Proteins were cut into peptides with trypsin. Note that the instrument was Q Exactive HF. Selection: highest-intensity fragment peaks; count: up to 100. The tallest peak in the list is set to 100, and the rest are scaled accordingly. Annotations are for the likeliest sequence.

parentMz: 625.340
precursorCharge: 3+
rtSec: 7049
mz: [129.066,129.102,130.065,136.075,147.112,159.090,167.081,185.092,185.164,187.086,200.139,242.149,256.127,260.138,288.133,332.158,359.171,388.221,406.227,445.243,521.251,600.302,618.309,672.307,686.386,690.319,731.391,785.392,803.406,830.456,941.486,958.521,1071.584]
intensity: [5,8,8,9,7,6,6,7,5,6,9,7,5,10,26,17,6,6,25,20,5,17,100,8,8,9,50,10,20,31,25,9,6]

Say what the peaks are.
147.112	y1
406.227	y4
521.251	y5
618.309	y6
731.391	y7
830.456	y8
958.521	y9
288.133	b2
359.171	b3
690.319	b6
803.406	b7
129.102	y1-H2O
388.221	y4-H2O
600.302	y6-H2O
941.486	y9-NH3
672.307	b6-H2O
785.392	b7-H2O
260.138	a2
167.081	int PS-H2O
185.092	int PS
242.149	int IQ
256.127	int APS
332.158	int PSF
445.243	int PSFL
686.386	int PSFLIQ
159.090	immonium W

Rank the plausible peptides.
TWAPSFLIQVLPDGTTK
Estimated probability: 0.99

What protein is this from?
Levansucrase (ftf, P11701), residues 609 to 625.

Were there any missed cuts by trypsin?
None.

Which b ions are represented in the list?
b2, b3, b6 and b7.